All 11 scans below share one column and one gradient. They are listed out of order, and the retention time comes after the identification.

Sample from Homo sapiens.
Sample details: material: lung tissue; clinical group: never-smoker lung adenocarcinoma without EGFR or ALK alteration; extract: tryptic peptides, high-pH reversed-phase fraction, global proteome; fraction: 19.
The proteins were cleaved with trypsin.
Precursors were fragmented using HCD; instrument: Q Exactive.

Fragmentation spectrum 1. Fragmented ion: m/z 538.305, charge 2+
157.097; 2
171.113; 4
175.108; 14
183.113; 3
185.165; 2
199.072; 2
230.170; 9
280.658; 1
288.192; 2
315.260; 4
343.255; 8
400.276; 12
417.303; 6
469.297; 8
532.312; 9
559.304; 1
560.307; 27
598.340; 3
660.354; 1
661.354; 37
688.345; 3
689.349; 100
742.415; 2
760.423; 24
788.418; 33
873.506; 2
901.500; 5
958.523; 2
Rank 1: [TMT6plex]-LGC[Carbamidomethyl]EVLGV - confident, 99%
Peak labels: y2-H2O = 157.097, internal LG = 171.113, y2 = 175.108, intact tag = 230.170, y3 = 288.192, a1 = 315.260, b1 = 343.255, b2 = 400.276, a3 = 532.312, b3 = 560.307, a4 = 661.354, b4 = 689.349, a5 = 760.423, b5 = 788.418, a6 = 873.506, b6 = 901.500, b7 = 958.523
RT (min): 165.9

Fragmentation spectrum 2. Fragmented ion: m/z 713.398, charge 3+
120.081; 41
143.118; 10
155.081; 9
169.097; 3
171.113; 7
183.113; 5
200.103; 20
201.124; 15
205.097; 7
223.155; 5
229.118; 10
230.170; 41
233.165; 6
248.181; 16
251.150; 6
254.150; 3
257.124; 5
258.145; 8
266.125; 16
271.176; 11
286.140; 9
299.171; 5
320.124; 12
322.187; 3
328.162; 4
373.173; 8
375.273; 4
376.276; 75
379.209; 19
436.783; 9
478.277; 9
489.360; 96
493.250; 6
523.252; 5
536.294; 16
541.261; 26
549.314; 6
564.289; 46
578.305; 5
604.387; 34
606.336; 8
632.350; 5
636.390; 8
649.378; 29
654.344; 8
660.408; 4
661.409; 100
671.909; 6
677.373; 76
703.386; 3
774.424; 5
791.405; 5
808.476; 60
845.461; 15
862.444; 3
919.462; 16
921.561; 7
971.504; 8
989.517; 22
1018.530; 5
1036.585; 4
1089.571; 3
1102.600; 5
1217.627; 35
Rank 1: AGAVGAHLPASGLDIFGDLK[TMT6plex] - confident, 99%
Peak labels: immonium F = 120.081, internal AV-CO = 143.118, internal PA = 169.097, internal AV = 171.113, b3 = 200.103, internal LD-CO = 201.124, internal FG = 205.097, internal HL-CO = 223.155, internal LD = 229.118, intact tag = 230.170, internal HL = 251.150, internal SGL = 258.145, internal GAH = 266.125, a4 = 271.176, internal GLD = 286.140, b4 = 299.171, internal FGD = 320.124, internal AHL = 322.187, internal SGLD = 373.173, y1 = 376.276, internal GAHL = 379.209, y2 = 489.360, a7 = 536.294, internal PASGLD = 541.261, b7 = 564.289, y3 = 604.387, a8 = 649.378, y4 = 661.409, b8 = 677.373, b9 = 774.424, y5 = 808.476, b10 = 845.461, y6 = 921.561, b12-H2O = 971.504, b12 = 989.517, y7 = 1036.585, b13 = 1102.600, b14 = 1217.627
RT (min): 161.9

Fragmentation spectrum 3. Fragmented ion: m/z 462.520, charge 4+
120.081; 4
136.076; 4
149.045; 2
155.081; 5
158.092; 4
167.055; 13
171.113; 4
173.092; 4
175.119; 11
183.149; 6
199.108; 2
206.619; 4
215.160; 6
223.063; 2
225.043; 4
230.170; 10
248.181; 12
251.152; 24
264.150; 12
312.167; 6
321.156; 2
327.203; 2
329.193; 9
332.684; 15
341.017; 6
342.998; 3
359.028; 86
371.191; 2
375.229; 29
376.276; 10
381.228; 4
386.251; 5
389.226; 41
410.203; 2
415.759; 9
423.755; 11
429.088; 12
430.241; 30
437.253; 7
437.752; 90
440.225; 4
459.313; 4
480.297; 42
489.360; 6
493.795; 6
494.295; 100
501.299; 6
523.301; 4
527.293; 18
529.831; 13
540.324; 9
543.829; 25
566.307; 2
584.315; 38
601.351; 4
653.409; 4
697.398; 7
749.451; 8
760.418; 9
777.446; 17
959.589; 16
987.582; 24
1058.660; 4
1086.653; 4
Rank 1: [TMT6plex]-RDYLPLVLGPTAM[Oxidation]R - probable, 85% or [TMT6plex]-RDYLPLVLGP[Oxidation]TAMR - unlikely, 5%
Peak labels (top candidate): immonium Y = 136.076, internal GP = 155.081, y1-NH3 = 158.092, internal LG = 171.113, internal TA = 173.092, y1 = 175.119, internal PT = 199.108, intact tag = 230.170, b2++ = 251.152, y3-CH4SO = 329.193, b3++ = 332.684, b4++ = 389.226, y4-CH4SO = 430.241, b5++ = 437.752, b6++ = 494.295, b2 = 501.299, y10-NH3++ = 527.293, b7++ = 543.829, y6-CH4SO = 584.315, y7-CH4SO = 697.398, a4 = 749.451, b4-NH3 = 760.418, b4 = 777.446, a6 = 959.589, b6 = 987.582, a7 = 1058.660, b7 = 1086.653
RT (min): 133.2

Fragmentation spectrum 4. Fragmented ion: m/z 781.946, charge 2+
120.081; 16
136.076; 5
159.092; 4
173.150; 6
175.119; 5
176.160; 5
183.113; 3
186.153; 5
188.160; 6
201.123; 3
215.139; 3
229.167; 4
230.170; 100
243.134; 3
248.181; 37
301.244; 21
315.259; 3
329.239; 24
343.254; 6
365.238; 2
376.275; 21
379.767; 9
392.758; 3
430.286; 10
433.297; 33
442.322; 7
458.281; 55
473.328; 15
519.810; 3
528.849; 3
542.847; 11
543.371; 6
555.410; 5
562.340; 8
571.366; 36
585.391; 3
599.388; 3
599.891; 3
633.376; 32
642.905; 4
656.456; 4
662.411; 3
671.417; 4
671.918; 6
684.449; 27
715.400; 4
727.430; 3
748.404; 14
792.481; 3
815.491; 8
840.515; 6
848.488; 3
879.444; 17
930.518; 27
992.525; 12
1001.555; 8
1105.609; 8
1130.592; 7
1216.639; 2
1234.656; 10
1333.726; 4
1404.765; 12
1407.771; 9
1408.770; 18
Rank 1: [TMT6plex]-VELLMDAEGK[TMT6plex] - confident, 99%
Peak labels: internal EL-CO = 215.139, intact tag = 230.170, internal EL = 243.134, a1 = 301.244, b1 = 329.239, y1 = 376.275, a2 = 430.286, y2 = 433.297, b2 = 458.281, a3 = 543.371, y3 = 562.340, b3 = 571.366, y4 = 633.376, a4 = 656.456, b4 = 684.449, y5 = 748.404, b5 = 815.491, y6 = 879.444, b6 = 930.518, y7 = 992.525, b7 = 1001.555, y8 = 1105.609, b8 = 1130.592, y9-H2O = 1216.639, y9 = 1234.656
RT (min): 160.5

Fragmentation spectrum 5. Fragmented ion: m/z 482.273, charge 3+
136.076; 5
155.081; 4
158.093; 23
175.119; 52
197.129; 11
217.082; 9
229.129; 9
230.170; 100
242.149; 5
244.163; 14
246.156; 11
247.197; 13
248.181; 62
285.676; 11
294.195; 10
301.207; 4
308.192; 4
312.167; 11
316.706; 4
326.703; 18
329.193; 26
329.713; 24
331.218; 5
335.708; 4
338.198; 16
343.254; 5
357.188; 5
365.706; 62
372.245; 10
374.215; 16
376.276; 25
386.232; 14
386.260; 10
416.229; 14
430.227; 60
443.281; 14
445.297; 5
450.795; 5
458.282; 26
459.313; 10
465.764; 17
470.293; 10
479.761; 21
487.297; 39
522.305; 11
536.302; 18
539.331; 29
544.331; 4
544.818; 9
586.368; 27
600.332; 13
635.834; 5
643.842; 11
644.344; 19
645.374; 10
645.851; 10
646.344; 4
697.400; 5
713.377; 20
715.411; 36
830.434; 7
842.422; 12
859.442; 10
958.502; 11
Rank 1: [TMT6plex]-TRQDEVLQAR - confident, 99%
Peak labels: y1-NH3 = 158.093, y1 = 175.119, y2-NH3 = 229.129, intact tag = 230.170, internal LQ = 242.149, b2++ = 244.163, y2 = 246.156, b3++ = 308.192, b1 = 331.218, y3-NH3 = 357.188, b4++ = 365.706, y3 = 374.215, b5++ = 430.227, b2-NH3 = 470.293, b6++ = 479.761, y4 = 487.297, b7++ = 536.302, y5 = 586.368, b8++ = 600.332, y6-H2O = 697.400, b4-NH3 = 713.377, y6 = 715.411, y7 = 830.434, b5-NH3 = 842.422, b5 = 859.442
RT (min): 82.4

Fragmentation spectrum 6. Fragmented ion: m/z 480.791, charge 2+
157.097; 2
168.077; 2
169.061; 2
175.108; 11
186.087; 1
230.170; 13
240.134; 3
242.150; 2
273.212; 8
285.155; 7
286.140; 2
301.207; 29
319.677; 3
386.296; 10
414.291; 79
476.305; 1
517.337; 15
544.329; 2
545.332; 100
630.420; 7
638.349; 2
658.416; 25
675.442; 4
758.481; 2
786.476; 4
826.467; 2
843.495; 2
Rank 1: [TMT6plex]-ALMLQGV - confident, 99%
Peak labels: y2-H2O = 157.097, y2 = 175.108, internal QG = 186.087, intact tag = 230.170, internal LQ = 242.150, a1 = 273.212, y3-H2O = 285.155, y3-NH3 = 286.140, b1 = 301.207, a2 = 386.296, b2 = 414.291, a3 = 517.337, b3 = 545.332, a4 = 630.420, b4 = 658.416, a5 = 758.481, b5 = 786.476, b6-NH3 = 826.467, b6 = 843.495
RT (min): 165.5

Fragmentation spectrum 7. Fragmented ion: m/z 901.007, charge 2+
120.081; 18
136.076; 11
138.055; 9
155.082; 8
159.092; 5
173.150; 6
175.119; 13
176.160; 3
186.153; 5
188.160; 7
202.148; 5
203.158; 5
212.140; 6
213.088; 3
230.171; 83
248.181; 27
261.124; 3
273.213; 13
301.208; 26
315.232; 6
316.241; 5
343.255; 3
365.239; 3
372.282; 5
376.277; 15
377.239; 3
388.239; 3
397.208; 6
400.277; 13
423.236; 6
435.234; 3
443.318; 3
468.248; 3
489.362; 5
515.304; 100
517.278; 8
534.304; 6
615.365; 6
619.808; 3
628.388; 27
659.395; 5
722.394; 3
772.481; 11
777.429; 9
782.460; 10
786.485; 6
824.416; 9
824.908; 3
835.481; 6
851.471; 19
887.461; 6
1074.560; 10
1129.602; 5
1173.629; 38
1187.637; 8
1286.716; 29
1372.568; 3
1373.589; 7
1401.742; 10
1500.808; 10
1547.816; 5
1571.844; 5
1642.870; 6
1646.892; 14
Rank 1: [TMT6plex]-AVDIPGLEAATPYRV - confident, 99%
Peak labels: immonium Y = 136.076, internal PG = 155.082, intact tag = 230.171, internal PY = 261.124, a1 = 273.213, b1 = 301.208, a2 = 372.282, internal PGLE = 397.208, b2 = 400.277, internal PGLEA = 468.248, b3 = 515.304, y4-NH3 = 517.278, y4 = 534.304, b4 = 628.388, y7 = 777.429, b6 = 782.460, y11 = 1173.629, y12 = 1286.716, y13 = 1401.742, y14 = 1500.808
RT (min): 163.1

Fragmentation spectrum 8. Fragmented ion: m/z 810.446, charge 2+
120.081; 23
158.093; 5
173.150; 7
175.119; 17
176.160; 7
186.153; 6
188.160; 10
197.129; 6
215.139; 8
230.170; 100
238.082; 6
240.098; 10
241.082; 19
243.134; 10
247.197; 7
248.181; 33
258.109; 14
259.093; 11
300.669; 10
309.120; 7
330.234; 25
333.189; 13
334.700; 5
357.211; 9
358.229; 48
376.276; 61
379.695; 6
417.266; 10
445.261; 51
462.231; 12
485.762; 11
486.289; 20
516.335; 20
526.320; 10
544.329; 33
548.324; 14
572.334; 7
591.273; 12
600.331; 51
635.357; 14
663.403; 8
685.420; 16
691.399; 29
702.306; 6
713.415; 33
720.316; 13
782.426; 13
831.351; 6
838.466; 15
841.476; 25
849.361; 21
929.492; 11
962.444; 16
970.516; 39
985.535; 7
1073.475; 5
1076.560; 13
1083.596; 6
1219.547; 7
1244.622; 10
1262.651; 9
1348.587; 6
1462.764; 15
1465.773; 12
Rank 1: [TMT6plex]-QSVFFFSGDK[TMT6plex] - confident, 99%
Peak labels: immonium F = 120.081, intact tag = 230.170, a1 = 330.234, b1 = 358.229, y1 = 376.276, a2 = 417.266, b2 = 445.261, a3 = 516.335, b3-H2O = 526.320, b3 = 544.329, y3 = 548.324, y4 = 635.357, a4 = 663.403, b4 = 691.399, y5 = 782.426, b5 = 838.466, y6 = 929.492, b6 = 985.535, y7 = 1076.560, b9 = 1244.622, y9 = 1262.651
RT (min): 159.4

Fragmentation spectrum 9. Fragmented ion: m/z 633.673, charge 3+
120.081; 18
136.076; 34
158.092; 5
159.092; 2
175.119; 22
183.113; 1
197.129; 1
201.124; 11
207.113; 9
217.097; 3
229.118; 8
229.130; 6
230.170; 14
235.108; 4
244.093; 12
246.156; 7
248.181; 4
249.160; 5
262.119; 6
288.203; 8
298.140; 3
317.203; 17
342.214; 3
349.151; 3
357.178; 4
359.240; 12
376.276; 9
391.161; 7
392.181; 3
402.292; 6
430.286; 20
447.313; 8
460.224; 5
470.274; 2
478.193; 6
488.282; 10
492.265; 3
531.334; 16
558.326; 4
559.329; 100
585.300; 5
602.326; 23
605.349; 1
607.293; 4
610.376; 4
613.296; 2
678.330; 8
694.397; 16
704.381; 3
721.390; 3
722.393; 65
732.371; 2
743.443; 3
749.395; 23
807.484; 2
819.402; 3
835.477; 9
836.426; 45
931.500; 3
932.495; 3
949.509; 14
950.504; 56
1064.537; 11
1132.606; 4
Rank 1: [TMT6plex]-SLEYLDLSFNQ[Deamidated]IAR - confident, 98%
Peak labels: immonium F = 120.081, immonium Y = 136.076, y1-NH3 = 158.092, y1 = 175.119, internal LS-H2O = 183.113, internal LS = 201.124, internal SF-CO = 207.113, internal SF-H2O = 217.097, internal LD = 229.118, y2-NH3 = 229.130, intact tag = 230.170, internal SF = 235.108, internal NQ[Deamidated] = 244.093, y2 = 246.156, internal FN = 262.119, b1 = 317.203, y3-NH3 = 342.214, internal SFN = 349.151, internal NQ[Deamidated]I = 357.178, y3 = 359.240, internal FNQ[Deamidated] = 391.161, internal YLD = 392.181, a2 = 402.292, b2 = 430.286, y4-H2O = 470.274, internal SFNQ[Deamidated] = 478.193, y4 = 488.282, a3 = 531.334, b3 = 559.329, y5-NH3 = 585.300, y5 = 602.326, a4 = 694.397, b4-H2O = 704.381, b4 = 722.393, y6-NH3 = 732.371, y6 = 749.395, a5 = 807.484, y7-NH3 = 819.402, b5 = 835.477, y7 = 836.426, y8-H2O = 931.500, b6-H2O = 932.495, y8 = 949.509, b6 = 950.504, y9 = 1064.537, b8-H2O = 1132.606
RT (min): 172.4

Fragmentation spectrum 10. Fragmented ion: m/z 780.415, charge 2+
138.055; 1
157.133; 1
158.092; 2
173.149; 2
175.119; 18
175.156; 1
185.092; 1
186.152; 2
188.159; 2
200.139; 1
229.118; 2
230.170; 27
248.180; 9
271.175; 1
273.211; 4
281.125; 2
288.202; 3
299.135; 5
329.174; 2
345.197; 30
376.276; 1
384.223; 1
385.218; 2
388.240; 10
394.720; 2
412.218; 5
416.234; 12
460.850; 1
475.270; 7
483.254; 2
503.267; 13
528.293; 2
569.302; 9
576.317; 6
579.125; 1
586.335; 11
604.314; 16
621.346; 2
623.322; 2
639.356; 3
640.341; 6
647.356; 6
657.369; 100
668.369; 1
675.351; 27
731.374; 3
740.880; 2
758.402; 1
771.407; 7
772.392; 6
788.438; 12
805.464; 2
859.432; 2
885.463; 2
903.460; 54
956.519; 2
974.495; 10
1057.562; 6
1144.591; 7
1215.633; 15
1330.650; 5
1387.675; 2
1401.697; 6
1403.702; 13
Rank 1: [TMT6plex]-DASTAIDAPSNLR - confident, 99%
Peak labels: y1-NH3 = 158.092, y1 = 175.119, internal PS = 185.092, internal ID = 229.118, intact tag = 230.170, y2-NH3 = 271.175, internal PSN-H2O = 281.125, y2 = 288.202, internal PSN = 299.135, b1 = 345.197, y3-NH3 = 385.218, a2 = 388.240, internal PSNL = 412.218, b2 = 416.234, a3 = 475.270, b3 = 503.267, y5-NH3 = 569.302, a4 = 576.317, y5 = 586.335, b4 = 604.314, y6-H2O = 639.356, y6-NH3 = 640.341, a5 = 647.356, y6 = 657.369, b5 = 675.351, precursor-H2O++ = 771.407, y7 = 772.392, b6 = 788.438, b7 = 903.460, y9 = 956.519, b8 = 974.495, y10 = 1057.562, y11 = 1144.591, y12 = 1215.633
RT (min): 117.0

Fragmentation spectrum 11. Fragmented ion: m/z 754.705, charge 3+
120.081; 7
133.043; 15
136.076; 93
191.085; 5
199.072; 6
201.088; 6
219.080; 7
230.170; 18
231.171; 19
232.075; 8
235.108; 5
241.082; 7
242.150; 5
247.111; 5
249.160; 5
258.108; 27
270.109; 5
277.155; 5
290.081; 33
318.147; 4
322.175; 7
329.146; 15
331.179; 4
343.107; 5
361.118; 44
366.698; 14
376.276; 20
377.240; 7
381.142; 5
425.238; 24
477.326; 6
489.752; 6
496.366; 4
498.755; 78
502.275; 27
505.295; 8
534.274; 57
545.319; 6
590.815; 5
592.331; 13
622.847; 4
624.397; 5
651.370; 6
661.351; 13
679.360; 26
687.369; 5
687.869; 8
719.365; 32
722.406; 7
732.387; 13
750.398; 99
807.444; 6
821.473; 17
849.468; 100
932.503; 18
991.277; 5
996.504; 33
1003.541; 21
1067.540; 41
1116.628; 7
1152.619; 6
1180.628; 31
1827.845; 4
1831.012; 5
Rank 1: [TMT6plex]-FQSSAVM[Oxidation]ALQEAC[Carbamidomethyl]EAYLV - confident, 99%
Peak labels: immonium F = 120.081, immonium C(cam) = 133.043, immonium Y = 136.076, internal M[Oxidation]A-CO = 191.085, internal EA = 201.088, internal M[Oxidation]A = 219.080, intact tag = 230.170, y2 = 231.171, internal AC[Carbamidomethyl] = 232.075, internal AY = 235.108, internal LQ = 242.150, internal VM[Oxidation] = 247.111, internal YL-CO = 249.160, internal QE = 258.108, internal YL = 277.155, internal C[Carbamidomethyl]E = 290.081, internal AVM[Oxidation] = 318.147, internal QEA = 329.146, internal EAC[Carbamidomethyl]-H2O = 343.107, internal EAC[Carbamidomethyl] = 361.118, b1 = 377.240, b2 = 505.295, b3 = 592.331, a4 = 651.370, b4-H2O = 661.351, b4 = 679.360, a5 = 722.406, b5-H2O = 732.387, b5 = 750.398, a6 = 821.473, b6 = 849.468, b7-CH4SO = 932.503, b7 = 996.504, b8-CH4SO = 1003.541, b8 = 1067.540, b9-CH4SO = 1116.628, b9 = 1180.628
RT (min): 180.2